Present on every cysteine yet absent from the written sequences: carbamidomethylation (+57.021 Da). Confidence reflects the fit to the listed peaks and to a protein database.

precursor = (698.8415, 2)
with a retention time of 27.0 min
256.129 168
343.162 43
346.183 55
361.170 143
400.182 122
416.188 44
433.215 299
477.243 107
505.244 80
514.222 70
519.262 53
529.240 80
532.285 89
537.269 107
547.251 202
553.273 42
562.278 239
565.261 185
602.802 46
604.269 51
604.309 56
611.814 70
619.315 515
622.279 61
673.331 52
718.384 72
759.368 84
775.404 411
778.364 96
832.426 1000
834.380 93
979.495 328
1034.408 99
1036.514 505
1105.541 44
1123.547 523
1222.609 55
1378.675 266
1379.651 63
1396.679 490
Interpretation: SSVSGFGGVSVSGNR
ID confidence: 0.99
Lower-ranked matches: none found
PTMs: none; Molecular formula: C57H93N19O22; Monoisotopic mass: 1395.6743 Da; Intensity explained: 83%; Cleavages seen: 11 of 14; Protein match: TonB-dependent receptor (CCNA_00138, A0A0H3C625); Taxon: Caulobacter vibrioides; Residues whose order the peaks leave open: G13-R15
Fragment ions:
y3+: 346.183
y4+: 433.215
y5+: 532.285
y6+: 619.315
y7+: 718.384
y8+: 775.404
y9+: 832.426
y10+: 979.495
y11+: 1036.514
y12+: 1123.547
y12++: 562.278
y13+: 1222.609
y13++: 611.814
b4+: 361.170
b6+: 565.261
b7+: 622.279
y4-NH3+: 416.188
y12-H2O+: 1105.541
y12-H2O++: 553.273
y13-H2O++: 602.802
b3-H2O+: 256.129
b4-H2O+: 343.162
b5-H2O+: 400.182
b6-H2O+: 547.251
b7-H2O+: 604.269
a6+: 537.269
precursor+: 1396.679

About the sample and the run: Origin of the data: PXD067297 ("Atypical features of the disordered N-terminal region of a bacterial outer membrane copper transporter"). The sample comes from Caulobacter vibrioides NA1000. The digesting enzyme was trypsin. The mass spectrometer was timsTOF Pro.